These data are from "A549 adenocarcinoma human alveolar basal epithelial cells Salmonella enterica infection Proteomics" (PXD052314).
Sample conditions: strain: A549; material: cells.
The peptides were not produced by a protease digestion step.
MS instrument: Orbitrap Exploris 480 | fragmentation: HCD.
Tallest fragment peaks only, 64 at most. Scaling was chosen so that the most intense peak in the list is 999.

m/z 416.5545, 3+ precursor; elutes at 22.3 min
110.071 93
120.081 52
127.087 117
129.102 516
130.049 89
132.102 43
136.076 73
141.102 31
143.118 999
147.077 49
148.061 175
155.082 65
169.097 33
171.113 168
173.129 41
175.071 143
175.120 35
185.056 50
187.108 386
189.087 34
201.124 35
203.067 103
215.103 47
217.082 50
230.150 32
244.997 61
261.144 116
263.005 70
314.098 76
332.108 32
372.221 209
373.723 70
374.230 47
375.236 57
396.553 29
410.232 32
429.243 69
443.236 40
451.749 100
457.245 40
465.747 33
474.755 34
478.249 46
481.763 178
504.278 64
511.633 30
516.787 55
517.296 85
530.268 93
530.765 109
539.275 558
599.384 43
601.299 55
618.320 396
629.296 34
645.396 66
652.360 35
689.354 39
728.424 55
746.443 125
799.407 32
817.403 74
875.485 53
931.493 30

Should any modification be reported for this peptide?
None to report.

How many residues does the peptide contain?
11 amino acid residues.

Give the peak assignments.
148.061 y1, 261.144 y2, 517.296 y4, 645.396 y5, 746.443 y6, 373.723 y6 2+, 875.485 y7, 481.763 y8 2+, 539.275 y9 2+, 171.113 b2, 130.049 y1-H2O, 728.424 y6-H2O, 429.243 y7-H2O 2+, 530.268 y9-H2O 2+, 530.765 y9-NH3 2+, 143.118 a2, 175.071 internal DS-CO, 185.056 internal DS-H2O, 189.087 internal SE-CO, 203.067 internal DS, 217.082 internal SE, 230.150 internal TK, 314.098 internal DSE-H2O, 332.108 internal DSE

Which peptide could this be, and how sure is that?
1) GLDSETKKQLE [99%]